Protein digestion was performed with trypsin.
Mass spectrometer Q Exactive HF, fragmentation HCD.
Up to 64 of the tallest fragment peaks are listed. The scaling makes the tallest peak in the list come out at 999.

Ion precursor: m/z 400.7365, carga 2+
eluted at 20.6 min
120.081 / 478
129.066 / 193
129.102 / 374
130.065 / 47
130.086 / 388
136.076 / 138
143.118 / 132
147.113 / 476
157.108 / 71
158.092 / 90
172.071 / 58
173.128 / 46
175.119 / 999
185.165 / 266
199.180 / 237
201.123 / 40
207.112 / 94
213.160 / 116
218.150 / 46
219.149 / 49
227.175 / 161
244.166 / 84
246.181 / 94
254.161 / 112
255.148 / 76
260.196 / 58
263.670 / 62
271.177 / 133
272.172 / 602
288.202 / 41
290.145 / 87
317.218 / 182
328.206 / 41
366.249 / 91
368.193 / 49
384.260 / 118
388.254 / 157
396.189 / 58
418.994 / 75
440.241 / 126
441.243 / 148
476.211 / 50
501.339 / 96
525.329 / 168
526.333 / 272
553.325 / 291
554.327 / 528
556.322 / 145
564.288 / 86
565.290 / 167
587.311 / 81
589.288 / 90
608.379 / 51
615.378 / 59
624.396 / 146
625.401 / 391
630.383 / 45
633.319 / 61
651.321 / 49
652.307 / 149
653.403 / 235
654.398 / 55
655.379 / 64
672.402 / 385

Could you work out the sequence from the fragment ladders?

The precursor appears at m/z 400.7365 with charge 2+; its neutral mass is 799.458 Da.

y ions: C-terminus first, starting mass water plus a proton (19.018):
y1 147.113: +128.095 = K
y2 260.196: +113.083 = L/I
y3 317.218: +57.022 = G
y4 388.254: +71.036 = A
y5 501.339: +113.085 = L/I
y6 615.378: +114.039 = N
y7 672.402: +57.024 = G
What is left from the last y ion to MH+: 128.06 = a gap that fits Q, or A + G (order open)

The steps fix <128.06>GNLAGLK, where a mass stands for residues that they leave open. Each L may be isoleucine.

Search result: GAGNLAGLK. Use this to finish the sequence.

- GA: calculated 128.059, observed 128.06
Whole peptide: calculated 799.455 Da, measured 799.458.

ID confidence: 99%
Ions assigned: 129.066 (b2) | 129.102 (y1-H2O) | 130.086 (y1-NH3) | 147.113 (y1) | 158.092 (a3) | 260.196 (y2) | 317.218 (y3) | 388.254 (y4) | 396.189 (b5-NH3) | 501.339 (y5) | 615.378 (y6) | 655.379 (y7-NH3) | 672.402 (y7)